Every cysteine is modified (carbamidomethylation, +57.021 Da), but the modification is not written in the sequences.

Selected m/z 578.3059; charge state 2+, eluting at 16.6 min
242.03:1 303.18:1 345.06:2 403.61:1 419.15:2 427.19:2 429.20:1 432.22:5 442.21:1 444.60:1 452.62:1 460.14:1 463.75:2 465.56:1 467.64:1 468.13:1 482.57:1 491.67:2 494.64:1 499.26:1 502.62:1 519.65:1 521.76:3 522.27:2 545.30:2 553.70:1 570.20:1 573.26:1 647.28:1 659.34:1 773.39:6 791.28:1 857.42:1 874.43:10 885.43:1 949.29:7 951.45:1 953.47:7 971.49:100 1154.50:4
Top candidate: LAPTNNIEGAR
Confidence: 0.99
Modified residues: none; Bonds covered: 8 of 10; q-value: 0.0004; Protein's organism: Caulobacter vibrioides
Explained peaks: 303.18 y3 +GAR; 432.22 y4 +E; 545.30 y5 +I; 659.34 y6 +N; 773.39 y7 +N; 874.43 y8 +T; 971.49 y9 +P; 521.76 y10^2 +A; 857.42 y8-NH3; 429.20 y8-NH3^2; 953.47 y9-H2O; 427.19 PTNN internal

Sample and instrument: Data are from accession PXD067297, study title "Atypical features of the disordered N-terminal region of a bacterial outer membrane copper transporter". The sample was obtained from Caulobacter vibrioides NA1000. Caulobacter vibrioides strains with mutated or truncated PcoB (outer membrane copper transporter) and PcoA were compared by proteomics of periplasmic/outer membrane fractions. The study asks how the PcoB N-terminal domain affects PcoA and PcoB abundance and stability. Sample conditions: strain: NA1000; medium: PYE. Proteins were cut into peptides with trypsin. Instrument used: timsTOF Pro.